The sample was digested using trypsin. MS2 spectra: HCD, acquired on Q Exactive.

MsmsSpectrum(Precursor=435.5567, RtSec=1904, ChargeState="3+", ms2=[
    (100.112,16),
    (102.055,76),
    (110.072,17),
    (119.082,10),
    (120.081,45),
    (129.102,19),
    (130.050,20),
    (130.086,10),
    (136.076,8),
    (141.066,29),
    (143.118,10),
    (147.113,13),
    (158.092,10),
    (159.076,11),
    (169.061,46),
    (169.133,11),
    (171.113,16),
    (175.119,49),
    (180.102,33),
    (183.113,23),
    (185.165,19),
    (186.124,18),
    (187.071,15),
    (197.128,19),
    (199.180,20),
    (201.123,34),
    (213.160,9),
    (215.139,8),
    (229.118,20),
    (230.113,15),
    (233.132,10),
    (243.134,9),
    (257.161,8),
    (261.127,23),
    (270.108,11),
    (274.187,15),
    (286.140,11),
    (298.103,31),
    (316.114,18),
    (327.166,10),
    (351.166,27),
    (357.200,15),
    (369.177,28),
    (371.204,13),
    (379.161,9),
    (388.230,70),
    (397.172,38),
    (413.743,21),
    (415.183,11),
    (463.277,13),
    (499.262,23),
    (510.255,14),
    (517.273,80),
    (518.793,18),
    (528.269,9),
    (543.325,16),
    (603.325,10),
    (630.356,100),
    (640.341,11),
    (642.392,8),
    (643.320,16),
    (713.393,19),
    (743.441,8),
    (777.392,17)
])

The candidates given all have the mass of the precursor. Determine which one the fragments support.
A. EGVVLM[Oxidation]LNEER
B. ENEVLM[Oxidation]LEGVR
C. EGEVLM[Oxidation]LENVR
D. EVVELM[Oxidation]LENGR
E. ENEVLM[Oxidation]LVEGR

C (EGEVLM[Oxidation]LENVR). Matched b and y ion counts: 4 for A, 2 for B, 10 for C, 2 for D and 1 for E.

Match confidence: 99%
Assigned peaks: 175.119 is y(1); 274.187 is y(2); 388.230 is y(3); 517.273 is y(4); 630.356 is y(5); 777.392 is y(6); 187.071 is b(2); 316.114 is b(3); 415.183 is b(4); 528.269 is b(5); 158.092 is y(1)-NH3; 257.161 is y(2)-NH3; 371.204 is y(3)-NH3; 499.262 is y(4)-H2O; 713.393 is y(6)-CH4SO; 169.061 is b(2)-H2O; 298.103 is b(3)-H2O; 397.172 is b(4)-H2O; 510.255 is b(5)-H2O; 102.055 is a(1); 159.076 is a(2); 185.165 is internal VL-CO; 201.123 is internal EV-CO; 213.160 is internal VL; 215.139 is internal LE-CO; 229.118 is internal EV; 233.132 is internal LM[Oxidation]-CO; 243.134 is internal LE; 261.127 is internal LM[Oxidation]; 286.140 is internal GEV